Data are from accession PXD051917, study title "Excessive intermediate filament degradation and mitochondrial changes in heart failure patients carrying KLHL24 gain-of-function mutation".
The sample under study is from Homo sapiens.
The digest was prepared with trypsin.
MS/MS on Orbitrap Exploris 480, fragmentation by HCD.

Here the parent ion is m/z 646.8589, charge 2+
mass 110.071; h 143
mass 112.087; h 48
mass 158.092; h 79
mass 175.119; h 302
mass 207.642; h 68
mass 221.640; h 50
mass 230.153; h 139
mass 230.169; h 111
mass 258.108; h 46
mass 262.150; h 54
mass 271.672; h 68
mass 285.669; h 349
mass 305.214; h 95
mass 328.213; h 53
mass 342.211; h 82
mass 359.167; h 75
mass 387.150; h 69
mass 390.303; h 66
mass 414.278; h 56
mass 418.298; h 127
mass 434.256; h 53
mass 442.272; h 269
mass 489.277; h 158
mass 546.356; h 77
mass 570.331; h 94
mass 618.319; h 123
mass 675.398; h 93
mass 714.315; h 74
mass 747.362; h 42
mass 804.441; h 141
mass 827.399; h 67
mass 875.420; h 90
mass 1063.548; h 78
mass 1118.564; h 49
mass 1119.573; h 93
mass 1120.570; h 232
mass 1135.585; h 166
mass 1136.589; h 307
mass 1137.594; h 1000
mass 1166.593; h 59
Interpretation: [TMTpro]-IQEELNSR [0.99]
Modifications: a TMTpro tag on the N-terminus; Calculated mass: 1291.7057 Da; Share of listed intensity explained: 31%; Cleavages seen: 6 of 7; Organism: Homo sapiens; Order taken from the database: L5-N6
Annotated peaks: 175.119 y1 +R | 262.150 y2 +S | 489.277 y4 +LN | 618.319 y5 +E | 747.362 y6 +E | 875.420 y7 +Q | 418.298 b1 +[TMTpro]-I | 546.356 b2 +Q | 675.398 b3 +E | 804.441 b4 +E | 158.092 y1-NH3 | 359.167 y3-NH3 | 390.303 a1 | 387.150 internal QEE | 112.087 imm(R-NH3) | 305.214 cleaved tag